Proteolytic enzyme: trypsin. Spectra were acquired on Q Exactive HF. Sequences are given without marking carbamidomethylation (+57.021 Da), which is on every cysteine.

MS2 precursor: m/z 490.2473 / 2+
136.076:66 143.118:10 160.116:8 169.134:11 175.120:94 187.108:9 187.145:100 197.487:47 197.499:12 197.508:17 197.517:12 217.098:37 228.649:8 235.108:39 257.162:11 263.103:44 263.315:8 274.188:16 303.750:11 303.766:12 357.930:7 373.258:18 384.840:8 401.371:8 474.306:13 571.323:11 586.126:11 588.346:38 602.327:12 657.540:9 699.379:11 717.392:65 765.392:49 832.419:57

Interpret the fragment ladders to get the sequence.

Precursor at m/z 490.2473 and 2+, hence neutral mass 978.480 Da.

y ladder, starting at 19.018 for water plus a proton, read from the C-terminus:
y1 175.120: +156.102 = R
y2 274.188: +99.068 = V
y3 373.258: +99.070 = V
y4 474.306: +101.048 = T
y5 588.346: +114.040 = N
y6 717.392: +129.046 = E
y7 832.419: +115.027 = D
Beyond the last y ion, up to the whole peptide (MH+): 147.07 = F

matched_peptide = FDENTVVR; calculated_mass = 978.477 Da.

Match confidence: 99%
Labelled peaks: 175.120 [y1], 274.188 [y2], 373.258 [y3], 474.306 [y4], 588.346 [y5], 717.392 [y6], 832.419 [y7], 263.103 [b2], 257.162 [y2-NH3], 228.649 [y4-H2O^2], 571.323 [y5-NH3], 699.379 [y6-H2O], 235.108 [a2]